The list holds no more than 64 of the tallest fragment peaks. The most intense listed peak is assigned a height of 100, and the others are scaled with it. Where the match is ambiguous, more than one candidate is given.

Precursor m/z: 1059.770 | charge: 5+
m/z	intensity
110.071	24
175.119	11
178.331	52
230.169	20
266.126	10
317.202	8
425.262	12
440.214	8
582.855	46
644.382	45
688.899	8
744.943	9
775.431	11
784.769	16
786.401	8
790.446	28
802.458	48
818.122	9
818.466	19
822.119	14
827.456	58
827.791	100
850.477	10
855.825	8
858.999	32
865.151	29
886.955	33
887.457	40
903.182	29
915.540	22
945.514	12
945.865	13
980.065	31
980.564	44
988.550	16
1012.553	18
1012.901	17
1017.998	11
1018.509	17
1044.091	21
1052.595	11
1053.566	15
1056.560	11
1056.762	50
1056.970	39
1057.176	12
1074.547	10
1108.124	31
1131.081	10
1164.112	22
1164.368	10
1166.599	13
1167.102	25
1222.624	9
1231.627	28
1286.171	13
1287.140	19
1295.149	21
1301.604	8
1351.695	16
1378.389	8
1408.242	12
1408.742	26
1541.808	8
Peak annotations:
y1	175.119
y3	425.262
y10	1301.604
y12 2+	886.955
y14 2+	1017.998
y15 2+	1074.547
y16 2+	1131.081
y17 2+	1166.599
y19 2+	1295.149
y20 2+	1351.695
y21 2+	1408.242
b1	317.202
b4	644.382
b6 2+	582.855
b9 2+	744.943
b10 2+	802.458
b11 2+	858.999
b12 2+	915.540
b13 2+	980.065
b14 2+	1044.091
b15 2+	1108.124
b16 3+	784.769
b17 3+	827.456
b18 3+	865.151
b21 3+	988.550
y18-NH3 2+	1222.624
QH internal	266.126
PNLD internal	440.214
imm H	110.071
intact tag	230.169
b17 3+ iso1	827.791
y12 2+ iso1	887.457
b13 2+ iso1	980.564
y17 2+ iso1	1167.102
y21 2+ iso1	1408.742
Sequence: (+229.16)-SIVDYK(+229.16)PNLDLLEQQHQLIQEALIFDNK(+229.16)HTNYTMEHIR, 99%
Theoretical neutral mass: 5293.8166 Da; Explained intensity: 63%; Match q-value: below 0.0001; Protein: Alpha-actinin-4 (ACTN4, O43707); Residues: 696-733; Measured neutral mass: 5293.814 Da; Order not shown by the fragments: I2-D4, Y5-K6, P7-L9, Q20-E21, F25-D26, N27-K28, H29-E35, H36-I37

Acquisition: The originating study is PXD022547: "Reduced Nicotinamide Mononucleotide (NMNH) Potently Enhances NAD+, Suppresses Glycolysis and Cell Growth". The sample comes from Homo sapiens. Digestion: trypsin. The instrument in this experiment was Orbitrap Fusion Lumos; ions were fragmented by HCD.